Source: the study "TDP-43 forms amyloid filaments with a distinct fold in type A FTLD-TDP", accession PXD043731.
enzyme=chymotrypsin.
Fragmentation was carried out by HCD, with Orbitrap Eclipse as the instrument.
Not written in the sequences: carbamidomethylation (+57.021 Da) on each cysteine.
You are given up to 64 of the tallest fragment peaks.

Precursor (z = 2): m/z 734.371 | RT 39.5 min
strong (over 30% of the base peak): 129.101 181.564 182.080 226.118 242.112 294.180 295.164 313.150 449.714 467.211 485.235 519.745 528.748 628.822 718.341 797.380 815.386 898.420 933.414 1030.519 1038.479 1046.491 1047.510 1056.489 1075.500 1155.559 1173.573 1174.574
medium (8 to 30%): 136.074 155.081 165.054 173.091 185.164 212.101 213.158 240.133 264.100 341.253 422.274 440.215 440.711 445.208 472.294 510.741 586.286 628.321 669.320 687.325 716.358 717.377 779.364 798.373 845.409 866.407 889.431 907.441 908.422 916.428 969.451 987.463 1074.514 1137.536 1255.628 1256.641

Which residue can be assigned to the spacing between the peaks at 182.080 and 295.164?
gap=113.084; residue=leucine or isoleucine (L/I); residue mass=113.084

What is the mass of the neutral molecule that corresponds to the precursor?
It comes to 1466.727 Da, via (m/z − 1.00728) × 2.

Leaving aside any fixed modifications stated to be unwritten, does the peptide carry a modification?
No, nothing to report.

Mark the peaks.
{"immonium Y": 136.074, "a2": 173.091, "y1": 182.080, "y2": 295.164, "b4-H2O": 440.215, "b9-H2O²⁺": 449.714, "b10-H2O²⁺": 485.235, "b11-H2O²⁺": 528.748, "b5": 586.286, "b6-H2O": 669.320, "b6": 687.325, "b8-H2O": 797.380, "b8-NH3": 798.373, "b8": 815.386, "b9-H2O": 898.420, "b9": 916.428, "b10-H2O": 969.451, "b10": 987.463, "b11-H2O": 1056.489, "b11": 1074.514, "b12-H2O": 1155.559, "b12": 1173.573, "b12 13C": 1174.574}

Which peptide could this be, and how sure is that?
EAKEQTGATASVIY
Probability: 0.99
Alternative assignments: none found

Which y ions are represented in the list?
y1 and y2.